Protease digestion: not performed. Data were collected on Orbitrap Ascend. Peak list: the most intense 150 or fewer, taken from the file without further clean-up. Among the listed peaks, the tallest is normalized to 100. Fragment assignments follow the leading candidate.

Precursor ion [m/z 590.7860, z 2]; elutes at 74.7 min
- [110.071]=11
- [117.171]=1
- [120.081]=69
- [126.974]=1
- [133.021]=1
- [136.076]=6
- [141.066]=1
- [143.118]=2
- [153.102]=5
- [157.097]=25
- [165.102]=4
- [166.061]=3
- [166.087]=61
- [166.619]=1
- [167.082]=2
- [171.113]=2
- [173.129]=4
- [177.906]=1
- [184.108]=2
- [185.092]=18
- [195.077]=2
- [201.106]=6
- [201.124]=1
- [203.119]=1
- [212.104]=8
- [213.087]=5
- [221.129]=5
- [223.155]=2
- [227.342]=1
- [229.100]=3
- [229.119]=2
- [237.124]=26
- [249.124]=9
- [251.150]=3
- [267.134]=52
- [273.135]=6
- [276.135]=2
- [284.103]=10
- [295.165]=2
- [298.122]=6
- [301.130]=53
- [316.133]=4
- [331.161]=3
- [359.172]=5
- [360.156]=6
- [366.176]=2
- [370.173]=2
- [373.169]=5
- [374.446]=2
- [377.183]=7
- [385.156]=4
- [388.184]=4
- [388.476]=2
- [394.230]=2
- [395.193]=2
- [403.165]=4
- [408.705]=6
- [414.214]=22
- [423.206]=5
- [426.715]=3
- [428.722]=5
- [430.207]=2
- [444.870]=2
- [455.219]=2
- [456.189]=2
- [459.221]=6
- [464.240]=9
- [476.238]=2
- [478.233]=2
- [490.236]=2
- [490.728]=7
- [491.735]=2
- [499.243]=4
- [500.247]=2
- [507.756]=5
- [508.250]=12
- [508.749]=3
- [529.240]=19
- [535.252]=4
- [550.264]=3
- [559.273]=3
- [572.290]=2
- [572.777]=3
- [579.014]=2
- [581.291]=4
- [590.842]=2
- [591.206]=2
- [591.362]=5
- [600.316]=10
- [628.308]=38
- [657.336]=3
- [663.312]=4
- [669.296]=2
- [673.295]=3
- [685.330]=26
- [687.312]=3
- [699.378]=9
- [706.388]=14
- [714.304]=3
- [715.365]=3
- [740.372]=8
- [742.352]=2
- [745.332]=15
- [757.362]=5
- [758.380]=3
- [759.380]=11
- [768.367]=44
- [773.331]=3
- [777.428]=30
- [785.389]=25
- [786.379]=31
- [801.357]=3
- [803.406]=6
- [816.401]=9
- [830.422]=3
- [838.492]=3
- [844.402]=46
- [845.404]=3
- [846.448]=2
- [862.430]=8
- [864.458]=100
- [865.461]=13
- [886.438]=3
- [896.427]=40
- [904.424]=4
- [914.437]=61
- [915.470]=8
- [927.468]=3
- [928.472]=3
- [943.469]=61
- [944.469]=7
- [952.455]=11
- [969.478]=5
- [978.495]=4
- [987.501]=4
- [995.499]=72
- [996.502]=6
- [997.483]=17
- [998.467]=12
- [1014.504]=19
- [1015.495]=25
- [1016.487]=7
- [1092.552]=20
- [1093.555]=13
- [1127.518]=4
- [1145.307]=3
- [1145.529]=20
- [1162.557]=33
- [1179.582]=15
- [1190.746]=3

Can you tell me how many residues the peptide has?
The peptide has 10 residues.

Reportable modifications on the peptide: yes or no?
No modification to report.

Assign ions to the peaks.
ion	m/z
y1+	166.087
y2+	267.134
y3+	395.193
b2+	301.130
b3+	414.214
b4+	529.240
b5+	628.308
b6+	685.330
b7+	786.379
b8+	914.437
b9++	508.250
y2-H2O+	249.124
y3-H2O+	377.183
y4-H2O+	478.233
y5-H2O+	535.252
y8-H2O+	862.430
b7-H2O+	768.367
b8-H2O+	896.427
b9-H2O+	997.483
b9-NH3+	998.467
b9-H2O++	499.243
a2+	273.135
a5+	600.316
a6+	657.336
a7+	758.380
a8+	886.438
internal VG	157.097
internal ID-CO	201.124
internal HI-CO	223.155
internal ID	229.119
internal HI	251.150
internal TQT	331.161
internal HID	366.176
internal GTQT	388.184
H immonium	110.071
F immonium	120.081
Y immonium	136.076
b9++ 13C	508.749

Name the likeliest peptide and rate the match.
YHIDVGTQTF (confidence 0.99)
Another precursor seems to contribute: SPMSADRVVAF (2+), giving b2+ 185.092, y2+ 237.124, b3+ 316.133, b4+ 403.165, y5+ 591.362, y6+ 706.388, b7+ 745.332, y7+ 777.428, b8+ 844.402, y8+ 864.458, b9+ 943.469, y9+ 995.499, b10+ 1014.504, y10+ 1092.552